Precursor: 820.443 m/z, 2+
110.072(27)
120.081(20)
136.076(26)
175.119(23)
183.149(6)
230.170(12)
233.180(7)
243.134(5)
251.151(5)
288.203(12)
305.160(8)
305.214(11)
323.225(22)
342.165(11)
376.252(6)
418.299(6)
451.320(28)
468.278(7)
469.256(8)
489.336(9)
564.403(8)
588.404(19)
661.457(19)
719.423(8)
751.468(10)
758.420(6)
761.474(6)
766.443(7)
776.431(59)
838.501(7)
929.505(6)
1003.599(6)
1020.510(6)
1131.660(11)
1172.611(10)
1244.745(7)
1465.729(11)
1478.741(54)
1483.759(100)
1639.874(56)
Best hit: (tmtpro)-YALNYLEFFR
Reliability: 0.99
Mods: a TMTpro tag on the N-terminus
Elemental formula: C74[13C]7H115N15[15N]2O19
Theoretical neutral mass: 1638.8731 Da
Bonds covered: 5 of 9
Protein match: E1A-binding protein p400 (EP400, A0A9F5MRJ9)
Position in protein: 2191-2200
Species: Python bivittatus
Measured neutral mass: 1638.871 Da
Residues whose order the peaks leave open: A2-N4, L6-E7
Assigned peaks: 120.081 F immonium | 136.076 Y immonium | 175.119 y1 | 305.160 y2-NH3 | 305.214 whole tag | 468.278 b1 | 469.256 y3 | 766.443 b4 | 929.505 b5 | 1172.611 y9 | 1639.874 prec

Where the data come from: Biological source: Python bivittatus. The study asks how post-prandial cardiac hypertrophy in Burmese pythons regresses during fasting after a meal. Python ventricular tissue from several feeding timepoints (2 pythons per timepoint, 2 preparations per ventricle) was profiled by TMT-based proteomics alongside transcriptomics, and FoxO1 function was tested in cultured cardiomyocytes treated with post-fed python plasma. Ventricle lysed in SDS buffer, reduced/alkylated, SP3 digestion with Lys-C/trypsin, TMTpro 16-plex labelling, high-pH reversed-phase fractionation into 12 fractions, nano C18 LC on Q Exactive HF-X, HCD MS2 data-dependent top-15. Conditions of this sample: material: heart ventricle tissue; mixed: pooled feeding timepoints (TMT multiplex). Cleavage enzyme: trypsin. Mass spectrometer used: Q Exactive HF-X. The peak lists were processed by MaxQuant, which moves fragments of known charge to their 1+ m/z.